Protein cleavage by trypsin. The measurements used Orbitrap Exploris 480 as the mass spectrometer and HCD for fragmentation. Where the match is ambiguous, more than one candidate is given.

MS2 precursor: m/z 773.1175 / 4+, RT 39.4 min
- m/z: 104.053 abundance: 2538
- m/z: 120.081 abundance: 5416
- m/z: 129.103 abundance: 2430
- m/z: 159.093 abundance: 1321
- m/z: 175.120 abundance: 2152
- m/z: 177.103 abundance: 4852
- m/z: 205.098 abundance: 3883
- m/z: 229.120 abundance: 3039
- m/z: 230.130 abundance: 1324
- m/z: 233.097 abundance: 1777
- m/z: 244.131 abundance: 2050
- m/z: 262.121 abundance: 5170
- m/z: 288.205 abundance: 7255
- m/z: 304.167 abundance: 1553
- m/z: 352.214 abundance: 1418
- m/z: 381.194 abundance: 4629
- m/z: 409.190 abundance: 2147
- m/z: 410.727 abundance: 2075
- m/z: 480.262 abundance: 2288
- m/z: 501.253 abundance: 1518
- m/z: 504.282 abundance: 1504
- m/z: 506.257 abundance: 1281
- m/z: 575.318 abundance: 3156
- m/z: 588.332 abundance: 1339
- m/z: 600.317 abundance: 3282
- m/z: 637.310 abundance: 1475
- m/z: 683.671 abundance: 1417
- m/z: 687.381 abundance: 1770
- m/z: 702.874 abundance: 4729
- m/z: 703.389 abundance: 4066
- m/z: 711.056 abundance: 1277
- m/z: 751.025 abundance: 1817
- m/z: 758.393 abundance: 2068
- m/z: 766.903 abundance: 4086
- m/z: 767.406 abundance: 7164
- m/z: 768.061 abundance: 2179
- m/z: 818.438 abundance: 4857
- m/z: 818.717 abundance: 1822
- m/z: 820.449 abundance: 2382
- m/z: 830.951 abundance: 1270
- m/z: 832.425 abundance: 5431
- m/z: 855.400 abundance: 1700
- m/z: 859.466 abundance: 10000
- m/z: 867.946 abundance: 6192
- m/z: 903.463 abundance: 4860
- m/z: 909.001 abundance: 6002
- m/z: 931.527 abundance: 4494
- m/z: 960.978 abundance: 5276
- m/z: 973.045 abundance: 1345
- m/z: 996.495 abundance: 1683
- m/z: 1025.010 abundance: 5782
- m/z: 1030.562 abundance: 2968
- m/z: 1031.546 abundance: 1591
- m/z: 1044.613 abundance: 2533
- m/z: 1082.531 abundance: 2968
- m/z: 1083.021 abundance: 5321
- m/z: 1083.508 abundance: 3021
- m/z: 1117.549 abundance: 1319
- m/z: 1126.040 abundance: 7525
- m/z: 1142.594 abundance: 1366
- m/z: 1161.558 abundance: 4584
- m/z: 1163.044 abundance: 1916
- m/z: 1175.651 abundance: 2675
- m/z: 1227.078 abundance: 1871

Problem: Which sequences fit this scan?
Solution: GFGFVEMASDGADAAMQGLNGKDFGGRDLR
Estimated probability: 99%

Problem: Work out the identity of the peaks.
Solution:
y_1 175.120
y_2 288.205
y_7 820.449
y_7++ 410.727
y_13++ 702.874
y_14++ 766.903
y_15++ 832.425
y_16++ 867.946
y_17++ 903.463
y_18++ 960.978
y_19++ 996.495
y_20++ 1025.010
y_20+++ 683.671
y_21++ 1082.531
y_22++ 1126.040
y_22+++ 751.025
y_23++ 1161.558
y_24++ 1227.078
b_2 205.098
b_3 262.121
b_4 409.190
y_14-NH3++ 758.393
a_2 177.103
a_4 381.194
int. VE 229.120
int. KD 244.131
int. GFV 304.167
immonium M 104.053
immonium F 120.081
y_14++ M+1 767.406
Probably co-isolated: WADKVGGDISIMLLDKASLER/3 at m/z 773.08, with y_4 504.282, y_5 575.318, b_5 600.317, y_7 818.438, y_8 931.527, y_9 1044.613, b_11 1142.594, y_10 1175.651